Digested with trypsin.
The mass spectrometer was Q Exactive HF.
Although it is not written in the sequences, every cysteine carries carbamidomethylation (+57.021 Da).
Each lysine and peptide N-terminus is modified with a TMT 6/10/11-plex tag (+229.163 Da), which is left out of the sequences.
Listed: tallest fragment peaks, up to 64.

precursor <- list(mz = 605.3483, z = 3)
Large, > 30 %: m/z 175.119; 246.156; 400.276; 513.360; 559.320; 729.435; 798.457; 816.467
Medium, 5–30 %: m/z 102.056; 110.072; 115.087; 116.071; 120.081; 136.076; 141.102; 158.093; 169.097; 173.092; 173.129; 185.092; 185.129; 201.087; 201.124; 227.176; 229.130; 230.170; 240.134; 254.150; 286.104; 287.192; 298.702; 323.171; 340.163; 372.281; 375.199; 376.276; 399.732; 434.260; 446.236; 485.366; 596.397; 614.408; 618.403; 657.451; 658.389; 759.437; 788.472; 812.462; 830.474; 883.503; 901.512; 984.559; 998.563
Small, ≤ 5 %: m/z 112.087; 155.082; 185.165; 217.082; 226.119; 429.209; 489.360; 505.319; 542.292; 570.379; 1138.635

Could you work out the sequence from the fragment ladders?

Precursor record: m/z 605.3483 | charge 3+ | neutral mass 1813.023 Da.

y ions in order from the C-terminus, measured from water plus a proton (19.018):
y1 175.119: +156.101 = R
y2 246.156: +71.037 = A
y3 375.199: +129.043 = E
y4 446.236: +71.037 = A
y5 559.320: +113.084 = L/I
y6 658.389: +99.069 = V
y7 759.437: +101.048 = T
y8 830.474: +71.037 = A
y9 901.512: +71.038 = A
y10 998.563: +97.051 = P
From the last y ion to the whole peptide (MH+): 815.47 = a gap, left open

Take a proton (1.007) as the start and read the b series from the N-terminus:
b1 287.192: +286.185 = G with the terminal +229.16
b2 400.276: +113.084 = L/I
b3 513.360: +113.084 = L/I
b4 614.408: +101.048 = T
b5 729.435: +115.027 = D
b6 816.467: +87.032 = S
b8 984.559: +168.092 = tentatively A + P, order unknown

The peptide comes out as GLLTDSPAATVLAEAR, calculated mass 1813.015 Da. These steps cannot tell L from I.

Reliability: 0.99
Peaks accounted for: {"imm E": 102.056, "imm R-NH3": 112.087, "internal PA-CO": 141.102, "internal AT-H2O": 155.082, "y1-NH3+": 158.093, "internal PA": 169.097, "internal AT": 173.092, "internal TV-CO": 173.129, "y1+": 175.119, "internal SP": 185.092, "internal LA": 185.129, "internal AE": 201.087, "internal TV": 201.124, "internal TD": 217.082, "internal LL": 227.176, "y2-NH3+": 229.130, "whole tag": 230.170, "internal PAA": 240.134, "y2+": 246.156, "b1+": 287.192, "a2+": 372.281, "y3+": 375.199, "b2+": 400.276, "y4-NH3+": 429.209, "y4+": 446.236, "a3+": 485.366, "b3+": 513.360, "y5-NH3+": 542.292, "y5+": 559.320, "b4-H2O+": 596.397, "b4+": 614.408, "y6+": 658.389, "b5+": 729.435, "y7+": 759.437, "a6+": 788.472, "b6-H2O+": 798.457, "y8-H2O+": 812.462, "b6+": 816.467, "y8+": 830.474, "y9-H2O+": 883.503, "y9+": 901.512, "b8+": 984.559, "y10+": 998.563, "b10-H2O+": 1138.635}